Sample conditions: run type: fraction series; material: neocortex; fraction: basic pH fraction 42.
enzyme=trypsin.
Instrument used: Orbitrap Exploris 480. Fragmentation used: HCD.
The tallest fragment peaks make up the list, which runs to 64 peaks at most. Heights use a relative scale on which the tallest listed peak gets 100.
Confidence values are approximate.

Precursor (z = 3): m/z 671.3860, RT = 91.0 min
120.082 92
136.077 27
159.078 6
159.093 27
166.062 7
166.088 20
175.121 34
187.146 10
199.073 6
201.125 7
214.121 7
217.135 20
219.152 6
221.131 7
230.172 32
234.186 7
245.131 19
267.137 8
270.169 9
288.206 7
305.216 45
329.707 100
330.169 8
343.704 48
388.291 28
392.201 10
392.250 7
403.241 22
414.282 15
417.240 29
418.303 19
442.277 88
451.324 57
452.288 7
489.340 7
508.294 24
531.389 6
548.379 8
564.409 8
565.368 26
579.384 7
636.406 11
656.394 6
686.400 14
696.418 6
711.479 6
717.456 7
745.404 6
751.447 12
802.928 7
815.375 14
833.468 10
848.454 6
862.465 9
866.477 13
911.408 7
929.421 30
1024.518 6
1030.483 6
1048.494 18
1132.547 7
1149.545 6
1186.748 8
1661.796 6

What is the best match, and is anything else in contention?
1. (tmtpro)-HPFFVTIDWNK(tmtpro) (0.99)

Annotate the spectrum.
{"120.082": "immonium F", "159.093": "immonium W", "201.125": "int VT", "217.135": "int PF-CO", "245.131": "int PF", "270.169": "b2 2+", "305.216": "tag ion", "330.169": "int TID", "343.704": "b3 2+", "392.201": "int PFF", "414.282": "a1", "417.240": "b4 2+", "442.277": "b1", "451.324": "y1", "508.294": "b6-H2O 2+", "565.368": "y2", "686.400": "b3", "751.447": "y3", "833.468": "b4", "866.477": "y4"}